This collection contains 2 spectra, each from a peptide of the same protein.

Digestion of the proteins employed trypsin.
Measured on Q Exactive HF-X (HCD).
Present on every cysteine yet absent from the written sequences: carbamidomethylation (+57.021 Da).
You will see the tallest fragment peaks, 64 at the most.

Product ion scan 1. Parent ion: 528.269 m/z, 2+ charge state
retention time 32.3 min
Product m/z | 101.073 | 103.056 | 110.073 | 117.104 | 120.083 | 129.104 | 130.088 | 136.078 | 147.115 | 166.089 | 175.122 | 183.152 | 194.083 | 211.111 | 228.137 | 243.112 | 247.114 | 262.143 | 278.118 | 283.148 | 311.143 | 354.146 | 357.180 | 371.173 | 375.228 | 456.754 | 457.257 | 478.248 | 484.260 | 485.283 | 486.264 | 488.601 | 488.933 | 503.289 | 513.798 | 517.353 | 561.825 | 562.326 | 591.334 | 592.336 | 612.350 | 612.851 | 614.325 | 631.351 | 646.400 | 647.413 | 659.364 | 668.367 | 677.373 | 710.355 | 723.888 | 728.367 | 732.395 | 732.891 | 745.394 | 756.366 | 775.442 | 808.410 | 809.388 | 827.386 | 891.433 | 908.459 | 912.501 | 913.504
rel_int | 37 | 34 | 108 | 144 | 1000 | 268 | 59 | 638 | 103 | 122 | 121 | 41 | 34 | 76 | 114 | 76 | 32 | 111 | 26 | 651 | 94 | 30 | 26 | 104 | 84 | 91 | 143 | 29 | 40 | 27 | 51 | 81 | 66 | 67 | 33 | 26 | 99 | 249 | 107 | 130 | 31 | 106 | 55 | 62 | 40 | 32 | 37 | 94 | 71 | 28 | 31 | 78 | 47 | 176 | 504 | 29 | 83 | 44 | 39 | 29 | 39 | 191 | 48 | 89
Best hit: FYNQQLDK
Probability: 99%
Fragment assignments:
| m/z | ion |
|---|---|
| 101.07 | imm. Q |
| 120.08 | imm. F |
| 129.10 | y1-H2O |
| 130.09 | y1-NH3 |
| 136.08 | imm. Y |
| 147.12 | y1 |
| 243.11 | int NQ |
| 262.14 | y2 |
| 278.12 | int YN |
| 283.15 | a2 |
| 311.14 | b2 |
| 357.18 | int QLD |
| 371.17 | int NQQ |
| 375.23 | y3 |
| 484.26 | int NQQL |
| 485.28 | y4-H2O |
| 486.26 | y4-NH3 |
| 503.29 | y4 |
| 614.33 | y5-NH3 |
| 631.35 | y5 |
| 728.37 | y6-NH3 |
| 745.39 | y6 |
| 891.43 | y7-NH3 |
| 908.46 | y7 |

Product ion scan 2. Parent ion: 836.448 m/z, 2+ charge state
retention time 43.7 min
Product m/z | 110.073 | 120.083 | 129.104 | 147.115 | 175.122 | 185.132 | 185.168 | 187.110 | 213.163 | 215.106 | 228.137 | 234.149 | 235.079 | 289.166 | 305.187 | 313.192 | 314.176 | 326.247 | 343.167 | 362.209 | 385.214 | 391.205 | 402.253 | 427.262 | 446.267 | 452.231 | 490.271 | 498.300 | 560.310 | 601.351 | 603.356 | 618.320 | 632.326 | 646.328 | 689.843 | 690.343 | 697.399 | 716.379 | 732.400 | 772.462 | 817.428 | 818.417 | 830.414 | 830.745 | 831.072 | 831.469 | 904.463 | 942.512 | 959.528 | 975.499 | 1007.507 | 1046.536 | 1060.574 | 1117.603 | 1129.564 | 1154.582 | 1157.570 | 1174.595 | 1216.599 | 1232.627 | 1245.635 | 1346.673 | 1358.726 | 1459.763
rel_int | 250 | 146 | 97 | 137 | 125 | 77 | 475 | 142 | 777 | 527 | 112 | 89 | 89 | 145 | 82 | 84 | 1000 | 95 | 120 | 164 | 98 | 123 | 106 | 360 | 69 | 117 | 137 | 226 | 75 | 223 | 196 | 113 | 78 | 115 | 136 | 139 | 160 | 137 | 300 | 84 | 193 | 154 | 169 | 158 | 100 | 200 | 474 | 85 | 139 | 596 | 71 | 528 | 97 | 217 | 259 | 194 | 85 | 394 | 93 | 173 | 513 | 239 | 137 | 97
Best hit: DVVIAQAASTDAQINR
Probability: 99%
Fragment assignments:
| m/z | ion |
|---|---|
| 175.12 | y1 |
| 185.13 | int IA |
| 187.11 | a2 |
| 215.11 | b2 |
| 228.14 | int IN |
| 289.17 | y2 |
| 313.19 | int IAQ |
| 314.18 | b3 |
| 402.25 | y3 |
| 427.26 | b4 |
| 498.30 | b5 |
| 601.35 | y5 |
| 697.40 | b7 |
| 716.38 | y6 |
| 817.43 | y7 |
| 904.46 | y8 |
| 975.50 | y9 |
| 1046.54 | y10 |
| 1157.57 | y11-NH3 |
| 1174.60 | y11 |
| 1245.64 | y12 |
| 1358.73 | y13 |
Apparently also in the isolation window: VLLNDGTQVELQNTK (2+, m/z 836.46): y1 147.12, b2 213.16, b3 326.25, y3 362.21, y4 490.27, y5 603.36, y6 732.40, y7 831.47, y8 959.53, y9 1060.57, y10 1117.60, y11 1232.63, y12 1346.67, y13 1459.76

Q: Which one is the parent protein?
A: Purine nucleoside phosphorylase DeoD-type (deoD, A0A1D2K8X1, Brochothrix thermosphacta).

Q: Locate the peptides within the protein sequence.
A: DVVIAQAASTDAQINR (102-117), FYNQQLDK (160-167).

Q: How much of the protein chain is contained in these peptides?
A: Out of 235 residues, 24; that is 10%.